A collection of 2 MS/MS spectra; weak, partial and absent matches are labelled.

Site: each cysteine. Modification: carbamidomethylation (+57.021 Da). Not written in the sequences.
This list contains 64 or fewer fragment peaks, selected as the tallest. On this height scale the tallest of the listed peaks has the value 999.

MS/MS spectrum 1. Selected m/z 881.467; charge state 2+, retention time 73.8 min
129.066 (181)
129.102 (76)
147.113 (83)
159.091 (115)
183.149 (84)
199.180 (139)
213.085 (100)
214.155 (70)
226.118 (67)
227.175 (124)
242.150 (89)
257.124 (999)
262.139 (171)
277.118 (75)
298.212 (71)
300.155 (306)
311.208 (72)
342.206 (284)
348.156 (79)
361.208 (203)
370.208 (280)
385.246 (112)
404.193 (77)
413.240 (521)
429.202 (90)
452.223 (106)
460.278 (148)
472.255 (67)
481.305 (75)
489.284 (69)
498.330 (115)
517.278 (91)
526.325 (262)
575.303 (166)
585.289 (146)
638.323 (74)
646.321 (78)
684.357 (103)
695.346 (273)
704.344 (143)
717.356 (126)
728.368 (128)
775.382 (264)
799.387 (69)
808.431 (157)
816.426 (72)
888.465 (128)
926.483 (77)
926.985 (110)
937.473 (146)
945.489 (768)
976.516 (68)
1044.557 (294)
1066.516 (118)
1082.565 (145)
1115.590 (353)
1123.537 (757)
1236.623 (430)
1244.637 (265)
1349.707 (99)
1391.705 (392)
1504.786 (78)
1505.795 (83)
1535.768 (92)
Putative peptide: ILDALLGEEIGSVYNR
P(correct): 0.90
Fragment ions: 452.223: y3 | 638.323: y5 | 695.346: y6 | 808.431: y7 | 937.473: y8 | 1066.516: y9 | 1123.537: y10 | 1236.623: y11 | 1349.707: y12 | 1535.768: y14 | 227.175: b2 | 342.206: b3 | 413.240: b4 | 526.325: b5 | 199.180: a2 | 385.246: a4 | 498.330: a5 | 298.212: internal ALL | 300.155: internal LDA
Further peaks fit a co-eluting peptide: GAQIFEAVGLAEDVVDK [z=2] - 129.066: b2 | 147.113: y1 | 257.124: b3 | 262.139: y2 | 361.208: y3 | 370.208: b4 | 460.278: y4 | 517.278: b5 | 575.303: y5 | 646.321: b6 | 704.344: y6 | 717.356: b7 | 775.382: y7 | 816.426: b8 | 888.465: y8 | 945.489: y9 | 1044.557: y10 | 1115.590: y11 | 1244.637: y12 | 1391.705: y13 | 1504.786: y14

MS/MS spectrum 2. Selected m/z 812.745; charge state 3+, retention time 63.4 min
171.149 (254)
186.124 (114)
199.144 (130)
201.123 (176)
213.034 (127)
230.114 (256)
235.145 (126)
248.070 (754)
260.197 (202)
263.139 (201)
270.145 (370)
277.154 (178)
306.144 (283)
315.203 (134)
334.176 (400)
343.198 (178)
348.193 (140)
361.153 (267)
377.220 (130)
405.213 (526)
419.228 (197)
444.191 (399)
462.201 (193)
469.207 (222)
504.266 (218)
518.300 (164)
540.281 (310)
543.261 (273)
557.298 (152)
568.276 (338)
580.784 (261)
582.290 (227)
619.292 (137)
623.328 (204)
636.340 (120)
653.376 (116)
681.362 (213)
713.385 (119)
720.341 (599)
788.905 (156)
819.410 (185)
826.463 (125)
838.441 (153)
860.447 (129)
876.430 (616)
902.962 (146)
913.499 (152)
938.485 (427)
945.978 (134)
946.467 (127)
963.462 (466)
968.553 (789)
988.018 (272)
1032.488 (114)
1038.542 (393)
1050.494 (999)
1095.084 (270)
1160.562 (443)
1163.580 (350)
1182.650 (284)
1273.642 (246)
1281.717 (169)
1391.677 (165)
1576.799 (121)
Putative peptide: SCLTVAEVGKDILSSGVTDDEIK
P(correct): 0.50
Competing matches: SCLTVAEVGKDILSSGVTDDELK, probability 0.50
The I/L forms fit the peaks equally well.
Fragment ions for the first candidate: 260.197: y2 | 504.266: y4 | 619.292: y5 | 720.341: y6 | 819.410: y7 | 876.430: y8 | 963.462: y9 | 1050.494: y10 | 1163.580: y11 | 582.290: y11^2+ | 1391.677: y13 | 1576.799: y15 | 788.905: y15^2+ | 838.441: y16^2+ | 902.962: y17^2+ | 938.485: y18^2+ | 988.018: y19^2+ | 1038.542: y20^2+ | 1095.084: y21^2+ | 248.070: b2 | 361.153: b3 | 462.201: b4 | 1160.562: b11 | 580.784: b11^2+ | 1273.642: b12 | 1032.488: y10-18 | 444.191: b4-18 | 543.261: b5-18 | 186.124: internal GK | 201.123: internal TV

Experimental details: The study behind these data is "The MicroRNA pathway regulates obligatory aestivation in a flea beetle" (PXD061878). Biological source: Psylliodes chrysocephalus. Enzymatic digestion was performed using trypsin. Tandem mass spectra were obtained on Q Exactive by means of HCD fragmentation.